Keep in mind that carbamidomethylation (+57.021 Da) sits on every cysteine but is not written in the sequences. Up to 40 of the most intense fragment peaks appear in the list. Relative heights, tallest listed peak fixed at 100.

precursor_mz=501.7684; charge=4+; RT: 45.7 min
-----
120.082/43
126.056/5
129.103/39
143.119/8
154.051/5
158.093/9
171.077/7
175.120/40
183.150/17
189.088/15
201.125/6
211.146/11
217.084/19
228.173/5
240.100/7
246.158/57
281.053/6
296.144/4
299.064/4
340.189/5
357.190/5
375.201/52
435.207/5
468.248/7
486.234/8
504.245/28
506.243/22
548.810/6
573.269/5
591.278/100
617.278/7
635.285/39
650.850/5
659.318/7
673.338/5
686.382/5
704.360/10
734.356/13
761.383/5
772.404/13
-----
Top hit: KVTGKDPLEQFGISEEAR [very strong, 99%]
Modified residues: none
Elemental formula: C87H142N24O30
Theoretical neutral mass: 2003.0324 Da
Mass error: +6.0 ppm
Cleavages seen: 9 of 17
Protein: Pleckstrin homology domain-containing family J member 1 (PLEKHJ1, Q9NW61)
Protein positions: 124-141
Organism: Homo sapiens
Explained peaks:
-----
120.082/43 (Imm-F)
126.056/5 (?)
129.103/39 (?)
143.119/8 (?)
154.051/5 (?)
158.093/9 (y1-NH3)
171.077/7 (?)
175.120/40 (y1)
183.150/17 (?)
189.088/15 (int(SE-CO))
201.125/6 (int(VT))
211.146/11 (b2-NH3)
217.084/19 (int(SE))
228.173/5 (b2)
240.100/7 (?)
246.158/57 (y2)
281.053/6 (?)
296.144/4 (y5++)
299.064/4 (?)
340.189/5 (int(PLE))
357.190/5 (y3-H2O)
375.201/52 (y3)
435.207/5 (?)
468.248/7 (int(PLEQ))
486.234/8 (y4-H2O)
504.245/28 (y4)
506.243/22 (?)
548.810/6 (b10++)
573.269/5 (y5-H2O)
591.278/100 (y5)
617.278/7 (?)
635.285/39 (?)
650.850/5 (b12++)
659.318/7 (?)
673.338/5 (?)
686.382/5 (?)
704.360/10 (y6)
734.356/13 (?)
761.383/5 (y7)
772.404/13 (?)
-----

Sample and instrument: This one is from Homo sapiens. Digestion: trypsin. Fragmentation = HCD.